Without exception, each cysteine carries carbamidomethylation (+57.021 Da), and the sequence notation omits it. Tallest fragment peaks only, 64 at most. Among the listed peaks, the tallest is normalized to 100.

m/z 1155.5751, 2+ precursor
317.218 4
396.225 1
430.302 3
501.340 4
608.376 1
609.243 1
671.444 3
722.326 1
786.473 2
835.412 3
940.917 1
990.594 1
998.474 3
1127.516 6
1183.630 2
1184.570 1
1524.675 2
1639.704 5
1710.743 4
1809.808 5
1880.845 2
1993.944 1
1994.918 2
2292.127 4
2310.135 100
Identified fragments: 317.218: y3, 430.302: y4, 501.340: y5, 609.243: b4, 671.444: y7, 722.326: b5, 786.473: y8, 835.412: b6, 998.474: b7, 1127.516: b8, 1183.630: y12, 1524.675: b12, 1639.704: b13, 1710.743: b14, 1809.808: b15, 1880.845: b16, 1993.944: b17, 2310.135: precursor
Interpretation: YRCELLYEGPQDDAVALGIK
Probability correct: 99%
Molecular formula: C102H160N26O33S; Calculated mass: 2309.1362 Da; Mass error: -0.2 ppm; Explained intensity: 93%; Protein: Tr-type G domain-containing protein (NEMVEDRAFT_v1g162182, A7RSB9); Location: 339-358; Order not fixed by the main ion series: Y1-E4, G9-D12, G18-K20

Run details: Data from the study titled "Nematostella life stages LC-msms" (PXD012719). In terms of species, the sample is from Nematostella vectensis. The enzyme used for digestion was trypsin. Source instrument: Q Exactive. Multiply charged fragments may be listed at their singly charged m/z, since the data were charge-deconvoluted.